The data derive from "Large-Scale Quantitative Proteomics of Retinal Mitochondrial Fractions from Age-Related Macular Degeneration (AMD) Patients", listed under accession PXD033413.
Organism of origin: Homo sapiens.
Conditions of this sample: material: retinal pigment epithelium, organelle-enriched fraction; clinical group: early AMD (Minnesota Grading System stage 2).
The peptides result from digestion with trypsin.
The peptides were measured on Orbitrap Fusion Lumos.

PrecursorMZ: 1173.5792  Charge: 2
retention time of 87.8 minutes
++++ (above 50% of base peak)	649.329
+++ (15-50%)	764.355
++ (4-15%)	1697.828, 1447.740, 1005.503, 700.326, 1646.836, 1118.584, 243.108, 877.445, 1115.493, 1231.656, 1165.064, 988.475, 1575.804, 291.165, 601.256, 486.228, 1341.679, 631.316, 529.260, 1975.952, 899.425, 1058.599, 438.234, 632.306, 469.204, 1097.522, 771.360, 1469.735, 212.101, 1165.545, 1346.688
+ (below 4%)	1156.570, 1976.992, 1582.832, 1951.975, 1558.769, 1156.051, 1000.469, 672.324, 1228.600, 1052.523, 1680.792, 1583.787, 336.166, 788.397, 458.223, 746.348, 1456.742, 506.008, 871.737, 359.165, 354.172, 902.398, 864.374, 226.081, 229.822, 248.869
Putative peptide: NQKDDVAQTDLLQIDPNFGSK (0.99)
PTMs: none; Precursor mass error: -2.6 ppm; Backbone bonds with an ion: 16 of 20; Protein match: Amino acid transporter heavy chain SLC3A2 (SLC3A2, P08195); Residues: 267-287; Protein's organism: Homo sapiens; Measured neutral mass: 2345.144 Da; Order taken from the database: N1-Q2, P16-N17, G19-K21
Peak labels:
212.101,int PN
226.081,b2-NH3
243.108,b2
291.165,y3
354.172,b3-NH3
438.234,y4
458.223,int KDDV
469.204,b4-NH3
486.228,b4
601.256,b5
631.316,y6-H2O
632.306,y6-NH3
649.329,y6
700.326,b6
746.348,y7-H2O
764.355,y7
771.360,b7
788.397,y14++
877.445,y8
899.425,b8
988.475,y18++
1000.469,b9
1005.503,y9
1052.523,y19++
1115.493,b10
1118.584,y10
1165.064,parent-NH3++
1231.656,y11
1341.679,b12
1346.688,y12
1447.740,y13
1469.735,b13
1558.769,y14-NH3
1575.804,y14
1646.836,y15
1680.792,b15-NH3
1697.828,b15
1975.952,y18